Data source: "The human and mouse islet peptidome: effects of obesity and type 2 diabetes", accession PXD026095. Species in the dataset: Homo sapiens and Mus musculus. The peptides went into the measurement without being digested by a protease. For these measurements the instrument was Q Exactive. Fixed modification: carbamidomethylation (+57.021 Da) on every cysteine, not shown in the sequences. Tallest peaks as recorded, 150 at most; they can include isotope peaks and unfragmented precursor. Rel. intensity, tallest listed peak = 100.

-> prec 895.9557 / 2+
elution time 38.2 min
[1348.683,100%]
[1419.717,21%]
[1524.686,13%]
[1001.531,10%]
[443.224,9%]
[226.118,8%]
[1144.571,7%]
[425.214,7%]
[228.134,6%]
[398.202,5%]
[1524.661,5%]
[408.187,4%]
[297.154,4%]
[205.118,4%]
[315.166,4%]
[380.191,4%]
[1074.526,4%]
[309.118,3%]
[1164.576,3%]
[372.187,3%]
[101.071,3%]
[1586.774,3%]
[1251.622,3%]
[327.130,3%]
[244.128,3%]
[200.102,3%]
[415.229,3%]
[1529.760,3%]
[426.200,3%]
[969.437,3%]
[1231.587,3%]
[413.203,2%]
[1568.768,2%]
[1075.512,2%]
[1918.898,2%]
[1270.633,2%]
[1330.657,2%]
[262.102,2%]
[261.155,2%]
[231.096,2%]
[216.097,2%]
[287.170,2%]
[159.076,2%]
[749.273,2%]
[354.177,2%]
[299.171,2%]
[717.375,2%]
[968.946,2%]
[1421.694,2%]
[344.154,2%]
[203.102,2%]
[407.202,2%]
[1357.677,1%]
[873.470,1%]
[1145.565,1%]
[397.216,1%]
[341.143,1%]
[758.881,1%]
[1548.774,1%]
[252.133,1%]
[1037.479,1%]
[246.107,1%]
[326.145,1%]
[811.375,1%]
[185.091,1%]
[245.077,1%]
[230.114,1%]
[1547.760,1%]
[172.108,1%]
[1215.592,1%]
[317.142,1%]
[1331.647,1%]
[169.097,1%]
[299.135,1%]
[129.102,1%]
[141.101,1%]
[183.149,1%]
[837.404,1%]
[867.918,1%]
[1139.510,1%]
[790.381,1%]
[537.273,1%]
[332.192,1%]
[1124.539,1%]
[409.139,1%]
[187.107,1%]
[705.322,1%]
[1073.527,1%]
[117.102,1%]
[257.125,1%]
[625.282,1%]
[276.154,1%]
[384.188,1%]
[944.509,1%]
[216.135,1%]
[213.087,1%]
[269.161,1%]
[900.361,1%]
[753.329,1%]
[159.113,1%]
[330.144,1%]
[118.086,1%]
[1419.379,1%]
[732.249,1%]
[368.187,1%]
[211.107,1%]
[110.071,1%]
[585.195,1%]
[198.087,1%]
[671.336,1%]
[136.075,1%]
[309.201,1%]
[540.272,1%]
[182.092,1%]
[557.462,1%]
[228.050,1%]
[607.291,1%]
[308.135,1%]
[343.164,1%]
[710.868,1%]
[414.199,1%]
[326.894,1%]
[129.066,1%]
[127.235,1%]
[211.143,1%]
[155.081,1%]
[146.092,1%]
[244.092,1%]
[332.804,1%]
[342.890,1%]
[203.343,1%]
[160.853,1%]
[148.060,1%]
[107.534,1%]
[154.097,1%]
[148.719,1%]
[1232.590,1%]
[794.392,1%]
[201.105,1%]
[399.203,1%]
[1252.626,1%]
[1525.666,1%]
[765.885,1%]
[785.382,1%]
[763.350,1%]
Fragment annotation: y1 +V at 118.086 | y2 +S at 205.118 | y3 +A at 276.154 | y8 at 717.375 | y9 +R at 873.470 | y10 +A at 944.509 | y11 +G at 1001.531 | y12 +Y at 1164.576 | y13 +S at 1251.622 | y14 +P at 1348.683 | y15 +A at 1419.717 | y16 +Q at 1547.760 | b3 +GSV at 244.128 | b4 +Q at 372.187 | b5 +A at 443.224 | b6 +P at 540.272 | b8 +SY at 790.381 | b11 +GAR at 1074.526 | b13 +PV at 1270.633 | b14 +S at 1357.677 | b17 +SAA at 1586.774 | b18 2+ +S at 837.404 | y2-H2O at 187.107 | y14-H2O at 1330.657 | y16-H2O at 1529.760 | y16-NH3 2+ at 765.885 | b3-H2O at 226.118 | b4-H2O at 354.177 | b5-H2O at 425.214 | b5-NH3 at 426.200 | b17-H2O at 1568.768 | b17-NH3 2+ at 785.382 | a3 at 216.135 | a5 at 415.229 | int GA at 129.066 | int AP-CO at 141.101 | int SA at 159.076 | int AP at 169.097 | int QA-CO at 172.108 | int PS at 185.091 | int QA at 200.102 | int VQ at 228.134 | int SAA at 230.114 | int SSA at 246.107 | int QAP at 297.154 | int VQA at 299.171 | int SVQ at 315.166 | int SSAA at 317.142 | int QAPS at 384.188 | imm. Q at 101.071 | imm. Y at 136.075 | int QA isotope at 201.105 | y13 isotope at 1252.626 | y16 isotope at 1548.774
Sequence: GSVQAPSYGARPVSSAASV (prob. 0.99)
Molecular formula: C76H123N23O27
Mass error: +0.5 ppm
Explained intensity: 65%
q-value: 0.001
Protein match: Keratin, type I cytoskeletal 18 (KRT18, P05783)
Protein positions: 17-35
Precursor neutral mass: 1789.897 Da